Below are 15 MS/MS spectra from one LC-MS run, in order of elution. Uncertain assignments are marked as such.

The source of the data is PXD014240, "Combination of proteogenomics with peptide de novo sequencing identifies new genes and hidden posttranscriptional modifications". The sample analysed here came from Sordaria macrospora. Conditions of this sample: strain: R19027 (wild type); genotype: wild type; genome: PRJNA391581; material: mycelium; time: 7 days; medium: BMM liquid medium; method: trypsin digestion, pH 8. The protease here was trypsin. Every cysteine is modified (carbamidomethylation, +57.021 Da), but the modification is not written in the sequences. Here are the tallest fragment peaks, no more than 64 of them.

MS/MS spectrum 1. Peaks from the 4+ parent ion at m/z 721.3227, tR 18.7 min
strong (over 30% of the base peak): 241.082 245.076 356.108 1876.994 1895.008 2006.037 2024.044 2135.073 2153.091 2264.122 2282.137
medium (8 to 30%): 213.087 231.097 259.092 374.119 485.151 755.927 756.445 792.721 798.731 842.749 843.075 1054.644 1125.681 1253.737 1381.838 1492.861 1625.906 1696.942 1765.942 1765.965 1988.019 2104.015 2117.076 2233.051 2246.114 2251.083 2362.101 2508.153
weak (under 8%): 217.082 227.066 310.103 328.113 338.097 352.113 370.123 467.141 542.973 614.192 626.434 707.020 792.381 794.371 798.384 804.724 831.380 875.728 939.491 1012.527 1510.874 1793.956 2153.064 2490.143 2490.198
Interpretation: EEDEEEEES[Phospho]ADEKQANGTRPLIKR (near certain)
PTMs: phosphorylation on S9 | Formula: C113H185N34O52P | Species: Sordaria macrospora
Fragment matches:
  626.434 y5
  1054.644 y9
  1125.681 y10
  1253.737 y11
  1381.838 y12
  1510.874 y13
  1625.906 y14
  1696.942 y15
  2251.083 y19
  259.092 b2
  374.119 b3
  1492.861 y13-H2O
  1765.965 y16-H3PO4
  1895.008 y17-H3PO4
  2024.044 y18-H3PO4
  2104.015 y18-H2O
  1012.527 y18-H3PO4 2+
  2153.091 y19-H3PO4
  2233.051 y19-H2O
  2282.137 y20-H3PO4
  2362.101 y20-H2O
  241.082 b2-H2O
  356.108 b3-H2O
  485.151 b4-H2O
  614.192 b5-H2O
  231.097 a2
  217.082 int(ED-CO)
  227.066 int(ED-H2O)
  245.076 int(ED)

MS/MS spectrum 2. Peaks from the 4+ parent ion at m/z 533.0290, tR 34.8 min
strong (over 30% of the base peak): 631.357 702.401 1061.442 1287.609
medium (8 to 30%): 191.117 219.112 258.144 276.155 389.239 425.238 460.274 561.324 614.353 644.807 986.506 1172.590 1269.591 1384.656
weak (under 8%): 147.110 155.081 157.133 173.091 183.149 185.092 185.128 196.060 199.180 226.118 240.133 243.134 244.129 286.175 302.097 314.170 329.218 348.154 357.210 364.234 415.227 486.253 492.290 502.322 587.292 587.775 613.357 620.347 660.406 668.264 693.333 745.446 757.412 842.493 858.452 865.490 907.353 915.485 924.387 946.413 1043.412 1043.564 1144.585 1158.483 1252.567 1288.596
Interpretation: LLHQQHTGAGEDPLATALEK (near certain)
PTMs: none | Formula: C92H149N27O31 | Species: Sordaria macrospora
Fragment matches:
  147.110 y1
  276.155 y2
  389.239 y3
  460.274 y4
  561.324 y5
  745.446 y7
  842.493 y8
  364.234 b3
  492.290 b4
  620.347 b5
  757.412 b6
  858.452 b7
  915.485 b8
  986.506 b9
  1172.590 b11
  1287.609 b12
  1384.656 b13
  258.144 y2-H2O
  614.353 y6-H2O
  1269.591 b12-H2O
  199.180 a2
  1144.585 a11
  155.081 int(AT-H2O)
  157.133 int(LA-CO)
  173.091 int(AT)
  185.128 int(LA)
  226.118 int(ATA-H2O)
  243.134 int(LE)
  244.129 int(ATA)
  286.175 int(LAT)
  302.097 int(GED)
  314.170 int(ALE)
  357.210 int(LATA)

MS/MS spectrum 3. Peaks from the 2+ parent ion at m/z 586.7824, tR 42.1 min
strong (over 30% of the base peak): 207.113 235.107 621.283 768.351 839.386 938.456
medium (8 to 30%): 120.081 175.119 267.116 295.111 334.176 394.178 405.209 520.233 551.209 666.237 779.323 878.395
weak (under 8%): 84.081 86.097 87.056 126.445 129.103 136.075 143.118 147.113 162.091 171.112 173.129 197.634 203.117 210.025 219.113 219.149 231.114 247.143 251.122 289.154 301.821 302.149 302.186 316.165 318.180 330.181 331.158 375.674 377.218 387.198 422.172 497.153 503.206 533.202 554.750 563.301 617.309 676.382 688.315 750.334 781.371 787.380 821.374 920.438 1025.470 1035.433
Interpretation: SFVAFTDTER (near certain)
PTMs: none | Formula: C52H77N13O18 | Species: Sordaria macrospora
Fragment matches:
  175.119 y1
  520.233 y4
  621.283 y5
  839.386 y7
  938.456 y8
  235.107 b2
  334.176 b3
  405.209 b4
  768.351 b7
  503.206 y4-NH3
  375.674 y6-H2O 2+
  821.374 y7-H2O
  920.438 y8-H2O
  316.165 b3-H2O
  387.198 b4-H2O
  750.334 b7-H2O
  207.113 a2
  377.218 a4
  143.118 int(VA-CO)
  171.112 int(VA)
  219.113 int(AF)
  219.149 int(FV-CO)
  247.143 int(FV)
  318.180 int(FVA)
  120.081 Imm-F

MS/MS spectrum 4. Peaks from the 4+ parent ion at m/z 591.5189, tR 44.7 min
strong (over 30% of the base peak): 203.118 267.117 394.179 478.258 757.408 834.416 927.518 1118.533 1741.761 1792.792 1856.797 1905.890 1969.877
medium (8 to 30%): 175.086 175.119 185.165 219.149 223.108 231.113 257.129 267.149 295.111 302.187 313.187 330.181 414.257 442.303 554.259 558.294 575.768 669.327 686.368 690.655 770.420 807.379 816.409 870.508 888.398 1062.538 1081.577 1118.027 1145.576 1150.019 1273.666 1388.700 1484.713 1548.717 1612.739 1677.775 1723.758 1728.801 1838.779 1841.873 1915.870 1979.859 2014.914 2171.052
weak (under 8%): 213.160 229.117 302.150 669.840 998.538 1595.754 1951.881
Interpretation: M[Oxidation]FVLDECDKM[Dioxidation]LDQIDMRR (long shot); else M[Oxidation]FVLDECDKMLDQIDM[Dioxidation]RR (long shot)
Fragment matches, taking the likeliest candidate:
  175.119 y1
  1612.739 y12
  1741.761 y13
  1856.797 y14
  1969.877 y15
  295.111 b2
  394.179 b3
  1723.758 y13-H2O
  1838.779 y14-H2O
  1951.881 y15-H2O
  231.113 b2-CH4SO
  330.181 b3-CH4SO
  558.294 b5-CH4SO
  267.117 a2

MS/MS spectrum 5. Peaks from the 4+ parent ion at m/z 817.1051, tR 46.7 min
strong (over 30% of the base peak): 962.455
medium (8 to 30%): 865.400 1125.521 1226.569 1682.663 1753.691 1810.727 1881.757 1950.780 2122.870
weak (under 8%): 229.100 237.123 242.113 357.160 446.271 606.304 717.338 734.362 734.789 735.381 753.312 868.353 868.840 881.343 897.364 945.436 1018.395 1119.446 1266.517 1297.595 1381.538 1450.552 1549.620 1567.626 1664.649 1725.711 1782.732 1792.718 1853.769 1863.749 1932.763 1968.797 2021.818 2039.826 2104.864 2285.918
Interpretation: ANDDAQHEHTFDSVDAGASATYPMQCSALR (near certain)
PTMs: only the fixed ones | Formula: C134H201N41O51S2 | Species: Sordaria macrospora
Fragment matches:
  446.271 y4
  606.304 y5
  734.362 y6
  865.400 y7
  962.455 y8
  1125.521 y9
  1226.569 y10
  1297.595 y11
  881.343 b8
  1018.395 b9
  1119.446 b10
  1266.517 b11
  1381.538 b12
  734.789 b13 2+
  1567.626 b14
  1682.663 b15
  1753.691 b16
  1810.727 b17
  1881.757 b18
  1968.797 b19
  2039.826 b20
  717.338 y6-NH3
  945.436 y8-NH3
  1450.552 b13-H2O
  1549.620 b14-H2O
  1664.649 b15-H2O
  868.353 b16-H2O 2+
  868.840 b16-NH3 2+
  1792.718 b17-H2O
  897.364 b17-NH3 2+
  1863.749 b18-H2O
  1950.780 b19-H2O
  2021.818 b20-H2O
  2122.870 b21-H2O
  2285.918 b22-H2O
  1725.711 a16
  1782.732 a17
  1853.769 a18
  229.100 int(PM)
  357.160 int(PMQ)

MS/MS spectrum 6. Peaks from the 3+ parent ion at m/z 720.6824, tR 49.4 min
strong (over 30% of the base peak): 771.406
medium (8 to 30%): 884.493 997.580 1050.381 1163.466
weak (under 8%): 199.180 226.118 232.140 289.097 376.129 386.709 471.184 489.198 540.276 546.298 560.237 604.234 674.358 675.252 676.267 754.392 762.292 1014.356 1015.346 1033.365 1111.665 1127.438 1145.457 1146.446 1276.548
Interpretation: ASTNDADSCQLIIPQSQVGR (near certain)
PTMs: only the fixed ones | Formula: C87H146N28O34S | Species: Sordaria macrospora
Fragment matches:
  232.140 y2
  546.298 y5
  674.358 y6
  771.406 y7
  884.493 y8
  997.580 y9
  489.198 b5
  560.237 b6
  675.252 b7
  762.292 b8
  1050.381 b10
  1163.466 b11
  1276.548 b12
  754.392 y7-NH3
  471.184 b5-H2O
  1033.365 b10-NH3
  1145.457 b11-H2O
  1146.446 b11-NH3
  226.118 int(PQ)
  289.097 int(CQ)
  376.129 int(SCQ)
  540.276 int(PQSQV)

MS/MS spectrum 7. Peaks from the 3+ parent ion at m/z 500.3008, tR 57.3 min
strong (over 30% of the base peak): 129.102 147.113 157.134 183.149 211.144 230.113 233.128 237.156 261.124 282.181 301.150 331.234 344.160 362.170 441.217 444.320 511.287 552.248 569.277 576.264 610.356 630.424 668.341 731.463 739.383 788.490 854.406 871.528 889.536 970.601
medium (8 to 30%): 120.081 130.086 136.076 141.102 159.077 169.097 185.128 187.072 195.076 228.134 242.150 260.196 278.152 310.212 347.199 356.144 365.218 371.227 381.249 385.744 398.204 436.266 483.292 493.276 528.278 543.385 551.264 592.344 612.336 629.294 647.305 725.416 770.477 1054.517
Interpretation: TQAPIVTGTSVIAIK (near certain)
PTMs: none | Formula: C67H119N17O21 | Species: Sordaria macrospora
Fragment matches:
  147.113 y1
  260.196 y2
  331.234 y3
  444.320 y4
  543.385 y5
  630.424 y6
  731.463 y7
  788.490 y8
  889.536 y9
  230.113 b2
  301.150 b3
  398.204 b4
  511.287 b5
  610.356 b6
  129.102 y1-H2O
  130.086 y1-NH3
  770.477 y8-H2O
  385.744 y8-H2O 2+
  871.528 y9-H2O
  436.266 y9-H2O 2+
  970.601 y10-H2O
  493.276 b5-H2O
  592.344 b6-H2O
  483.292 a5
  141.102 int(AP-CO)
  157.134 int(IA-CO)
  159.077 int(TG)
  169.097 int(AP)
  183.149 int(PI-CO)
  185.128 int(IA)
  211.144 int(PI)
  282.181 int(API)
  310.212 int(PIV)
  371.227 int(IVTG)
  381.249 int(APIV)

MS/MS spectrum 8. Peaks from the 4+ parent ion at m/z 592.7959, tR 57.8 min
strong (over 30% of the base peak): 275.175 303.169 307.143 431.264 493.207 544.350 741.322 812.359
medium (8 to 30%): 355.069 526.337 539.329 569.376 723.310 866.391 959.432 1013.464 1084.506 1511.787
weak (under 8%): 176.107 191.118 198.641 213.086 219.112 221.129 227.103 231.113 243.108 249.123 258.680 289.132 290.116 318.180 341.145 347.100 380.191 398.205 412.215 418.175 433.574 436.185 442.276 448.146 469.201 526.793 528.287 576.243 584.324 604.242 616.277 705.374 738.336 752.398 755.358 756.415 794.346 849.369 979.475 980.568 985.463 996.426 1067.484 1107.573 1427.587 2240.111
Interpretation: [Delta:H(2)C(2)]-IYKIPDGKPENQFAFTGECK (very likely)
PTMs: an acetaldehyde adduct on the N-terminus | Species: Sordaria macrospora
Fragment matches:
  307.143 y2
  436.185 y3
  493.207 y4
  741.322 y6
  812.359 y7
  959.432 y8
  303.169 b2
  431.264 b3
  544.350 b4
  584.324 b10 2+
  705.374 b12 2+
  289.132 y2-H2O
  290.116 y2-NH3
  418.175 y3-H2O
  576.243 y5-H2O
  723.310 y6-H2O
  794.346 y7-H2O
  526.337 b4-H2O
  275.175 a2
  191.118 int(FA-CO)
  213.086 int(PD)
  219.112 int(FA)
  221.129 int(FT-CO)
  227.103 int(PE)
  231.113 int(FT-H2O)
  243.108 int(NQ)
  249.123 int(FT)
  341.145 int(PEN)
  347.100 int(GEC)
  398.205 int(PDGK)
  412.215 int(GKPE)
  448.146 int(TGEC)
  469.201 int(PENQ)

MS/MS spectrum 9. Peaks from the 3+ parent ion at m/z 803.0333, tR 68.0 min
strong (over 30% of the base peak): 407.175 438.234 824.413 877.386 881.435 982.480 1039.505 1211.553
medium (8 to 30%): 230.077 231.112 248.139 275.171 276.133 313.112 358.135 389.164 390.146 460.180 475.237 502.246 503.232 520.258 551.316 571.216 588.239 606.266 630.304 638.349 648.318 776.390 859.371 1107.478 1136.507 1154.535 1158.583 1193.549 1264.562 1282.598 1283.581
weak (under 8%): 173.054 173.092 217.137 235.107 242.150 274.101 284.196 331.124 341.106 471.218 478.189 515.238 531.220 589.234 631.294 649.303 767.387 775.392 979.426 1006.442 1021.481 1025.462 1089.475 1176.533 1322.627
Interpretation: QFMIQGGDFTAGN[Deamidated]GTGGESIYGAK (near certain)
PTMs: deamidation on N13 | Formula: C104H155N27O37S | Species: Sordaria macrospora
Fragment matches:
  275.171 y3
  438.234 y4
  551.316 y5
  638.349 y6
  767.387 y7
  824.413 y8
  881.435 y9
  982.480 y10
  1039.505 y11
  1154.535 y12
  1211.553 y13
  1282.598 y14
  276.133 b2
  407.175 b3
  520.258 b4
  648.318 b5
  877.386 b8
  1136.507 y12-H2O
  1193.549 y13-H2O
  389.164 b3-H2O
  390.146 b3-NH3
  502.246 b4-H2O
  503.232 b4-NH3
  630.304 b5-H2O
  631.294 b5-NH3
  859.371 b8-H2O
  1006.442 b9-H2O
  1107.478 b10-H2O
  248.139 a2
  173.054 int(GD)
  173.092 int(TA)
  230.077 int(GGD)
  242.150 int(IQ)
  274.101 int(N[Deamidated]GT)
  331.124 int(GN[Deamidated]GT)
  358.135 int(QGGD)

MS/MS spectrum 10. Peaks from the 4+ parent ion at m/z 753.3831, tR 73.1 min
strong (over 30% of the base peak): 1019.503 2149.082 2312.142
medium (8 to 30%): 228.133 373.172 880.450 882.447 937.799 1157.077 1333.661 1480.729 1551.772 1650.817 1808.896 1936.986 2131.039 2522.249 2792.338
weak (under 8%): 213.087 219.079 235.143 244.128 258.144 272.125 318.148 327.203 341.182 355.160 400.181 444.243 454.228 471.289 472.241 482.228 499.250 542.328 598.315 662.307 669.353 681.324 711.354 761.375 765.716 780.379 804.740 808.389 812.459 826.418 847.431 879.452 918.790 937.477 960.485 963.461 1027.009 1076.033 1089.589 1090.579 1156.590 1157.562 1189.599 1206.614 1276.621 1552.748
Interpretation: SLGDVQVYPDKGTVAFGSGLHGW[Dioxidation]AFTIR (likely)
Fragment matches:
  882.447 y7
  1019.503 y8
  1189.599 y10
  1276.621 y11
  1333.661 y12
  1480.729 y13
  1551.772 y14
  1650.817 y15
  1808.896 y17
  1936.986 y18
  2149.082 y20
  2312.142 y21
  1156.590 y21 2+
  937.477 y26 3+
  258.144 b3
  373.172 b4
  472.241 b5
  808.389 y6-NH3
  960.485 y18-NH3 2+
  2131.039 y20-H2O
  2522.249 y23-NH3
  2792.338 y26-H2O
  355.160 b4-H2O
  454.228 b5-H2O
  444.243 a5
  213.087 int(PD)
  228.133 int(VQ)
  244.128 int(DK)
  272.125 int(GDV)
  327.203 int(VQV)
  341.182 int(PDK)
  400.181 int(GDVQ)
  499.250 int(PDKGT)
  598.315 int(PDKGTV)

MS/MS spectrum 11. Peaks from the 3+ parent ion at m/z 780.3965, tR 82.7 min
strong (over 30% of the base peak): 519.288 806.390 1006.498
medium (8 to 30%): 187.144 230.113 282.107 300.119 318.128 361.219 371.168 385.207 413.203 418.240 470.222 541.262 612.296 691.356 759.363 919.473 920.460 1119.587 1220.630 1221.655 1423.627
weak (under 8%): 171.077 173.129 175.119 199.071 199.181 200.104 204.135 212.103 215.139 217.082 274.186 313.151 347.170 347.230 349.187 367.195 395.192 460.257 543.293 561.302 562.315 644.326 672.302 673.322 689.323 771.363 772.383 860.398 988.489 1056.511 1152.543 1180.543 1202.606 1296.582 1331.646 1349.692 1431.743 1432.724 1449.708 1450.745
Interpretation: ESTIGAAFLTQTISLDENTTVK (very likely)
PTMs: none | Formula: C101H167N25O38 | Species: Sordaria macrospora
Fragment matches:
  347.230 y3
  562.315 y5
  691.356 y6
  806.390 y7
  919.473 y8
  1006.498 y9
  217.082 b2
  318.128 b3
  1119.587 b11
  1220.630 b12
  395.192 y7-NH3 2+
  988.489 y9-H2O
  1331.646 y12-NH3
  1431.743 y13-H2O
  1432.724 y13-NH3
  199.071 b2-H2O
  300.119 b3-H2O
  413.203 b4-H2O
  470.222 b5-H2O
  541.262 b6-H2O
  612.296 b7-H2O
  759.363 b8-H2O
  1202.606 b12-H2O
  187.144 int(TI-CO)
  200.104 int(GAA)
  212.103 int(TQ-H2O)
  215.139 int(TI)
  230.113 int(TQ)
  347.170 int(GAAF)

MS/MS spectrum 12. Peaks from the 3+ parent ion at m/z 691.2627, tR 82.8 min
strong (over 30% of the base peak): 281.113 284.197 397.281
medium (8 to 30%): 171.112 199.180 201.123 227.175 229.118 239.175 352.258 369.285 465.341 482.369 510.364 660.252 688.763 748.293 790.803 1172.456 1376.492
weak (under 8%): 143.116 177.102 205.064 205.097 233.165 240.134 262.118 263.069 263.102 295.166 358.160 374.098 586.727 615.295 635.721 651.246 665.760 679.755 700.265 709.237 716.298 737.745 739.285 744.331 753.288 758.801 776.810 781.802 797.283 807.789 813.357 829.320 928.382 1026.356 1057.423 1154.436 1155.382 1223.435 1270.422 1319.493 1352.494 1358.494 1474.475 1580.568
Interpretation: VEEKEES[Phospho]DEDM[Oxidation]GFGLFD (near certain)
PTMs: phosphorylation on S7 and oxidation on M11 | Formula: C84H123N18O39PS
Fragment matches:
  281.113 y2
  229.118 b2
  358.160 b3
  615.295 b5
  744.331 b6
  1026.356 b8
  1155.382 b9
  1270.422 b10
  635.721 b10 2+
  709.237 b11 2+
  1474.475 b12
  737.745 b12 2+
  263.102 y2-H2O
  813.357 b7-H3PO4
  928.382 b8-H3PO4
  1057.423 b9-H3PO4
  1172.456 b10-H3PO4
  586.727 b10-H3PO4 2+
  1319.493 b11-H3PO4
  660.252 b11-H3PO4 2+
  1376.492 b12-H3PO4
  688.763 b12-H3PO4 2+
  1580.568 b14-H3PO4
  790.803 b14-H3PO4 2+
  201.123 a2
  262.118 int(GFG)

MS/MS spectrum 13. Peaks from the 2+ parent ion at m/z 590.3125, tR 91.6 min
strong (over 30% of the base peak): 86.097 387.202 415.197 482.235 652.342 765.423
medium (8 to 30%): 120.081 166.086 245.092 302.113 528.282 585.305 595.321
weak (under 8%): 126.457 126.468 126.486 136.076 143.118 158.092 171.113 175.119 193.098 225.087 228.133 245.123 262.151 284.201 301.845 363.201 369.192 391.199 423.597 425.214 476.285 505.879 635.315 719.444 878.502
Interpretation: FD[Dehydrated]GILGLGYSR (very likely)
PTMs: dehydration on D2 | Formula: C55H82N14O15 | Species: Sordaria macrospora
Fragment matches:
  175.119 y1
  262.151 y2
  425.214 y3
  482.235 y4
  595.321 y5
  652.342 y6
  765.423 y7
  878.502 y8
  245.092 b2
  302.113 b3
  415.197 b4
  528.282 b5
  585.305 b6
  158.092 y1-NH3
  245.123 y2-NH3
  635.315 y6-NH3
  387.202 a4
  143.118 int(GI-CO)
  171.113 int(GI)
  228.133 int(GLG)
  391.199 int(GLGY)
  86.097 Imm-L/I
  120.081 Imm-F
  136.076 Imm-Y

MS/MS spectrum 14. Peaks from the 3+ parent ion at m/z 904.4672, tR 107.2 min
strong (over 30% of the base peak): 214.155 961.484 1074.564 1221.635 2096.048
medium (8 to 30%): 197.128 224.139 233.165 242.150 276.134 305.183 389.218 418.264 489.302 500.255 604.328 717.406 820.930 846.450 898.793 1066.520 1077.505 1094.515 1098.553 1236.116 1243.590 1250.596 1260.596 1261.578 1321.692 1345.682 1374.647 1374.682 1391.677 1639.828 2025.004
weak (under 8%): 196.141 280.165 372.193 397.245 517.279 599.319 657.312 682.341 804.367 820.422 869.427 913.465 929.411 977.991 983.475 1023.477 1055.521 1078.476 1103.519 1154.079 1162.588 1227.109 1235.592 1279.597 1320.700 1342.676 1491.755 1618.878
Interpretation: QLFQVAAENAPSIVFIDEIDAIGTK, carrying a sodium ion in place of a proton (+21.982 Da) at an undetermined site (very likely)
Species: Sordaria macrospora
Fragment matches:
  305.183 y3
  418.264 y4
  489.302 y5
  604.328 y6
  717.406 y7
  846.450 y8
  961.484 y9
  1074.564 y10
  1221.635 y11
  1320.700 y12
  2025.004 y19
  2096.048 y20
  242.150 b2
  389.218 b3
  517.279 b4
  1023.477 b9
  1094.515 b10
  1391.677 b13
  1227.109 y23-NH3 2+
  224.139 b2-H2O
  372.193 b3-NH3
  500.255 b4-NH3
  599.319 b5-NH3
  1077.505 b10-NH3
  1260.596 b12-H2O
  1261.578 b12-NH3
  1374.682 b13-NH3
  214.155 a2
  1066.520 a10
  898.793 prec-NH3 3+
  276.134 int(FQ)
  397.245 int(PSIV)

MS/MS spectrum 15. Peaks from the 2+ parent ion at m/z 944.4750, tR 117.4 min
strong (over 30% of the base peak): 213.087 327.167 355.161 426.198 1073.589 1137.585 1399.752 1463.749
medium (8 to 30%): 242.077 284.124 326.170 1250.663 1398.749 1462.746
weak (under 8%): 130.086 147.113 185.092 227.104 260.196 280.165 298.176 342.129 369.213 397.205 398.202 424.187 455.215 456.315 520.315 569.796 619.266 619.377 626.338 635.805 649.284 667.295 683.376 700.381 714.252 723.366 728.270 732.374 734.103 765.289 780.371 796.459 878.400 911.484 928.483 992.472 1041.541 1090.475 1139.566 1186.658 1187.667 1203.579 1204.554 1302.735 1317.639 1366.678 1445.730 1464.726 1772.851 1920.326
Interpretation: SN[Ammonia-loss]GLAPDLPEDLYM[Oxidation]LIK (likely)
Fragment matches:
  147.113 y1
  260.196 y2
  520.315 y4
  683.376 y5
  796.459 y6
  911.484 y7
  1137.585 y9
  1250.663 y10
  1462.746 y12
  242.077 b3
  355.161 b4
  426.198 b5
  130.086 y1-NH3
  456.315 y4-CH4SO
  619.377 y5-CH4SO
  1073.589 y9-CH4SO
  1398.749 y12-CH4SO
  1445.730 y12-NH3
  723.366 y12-NH3 2+
  327.167 a4
  398.202 a5
  185.092 int(PD-CO)
  213.087 int(PD)
  227.104 int(PE)
  284.124 int(APD)
  326.170 int(PDL)
  342.129 int(PED)
  397.205 int(LAPD)
  424.187 int(LYM[Oxidation])
  455.215 int(DLPE)
  667.295 int(PDLPED)
  1399.752 y12-CH4SO iso1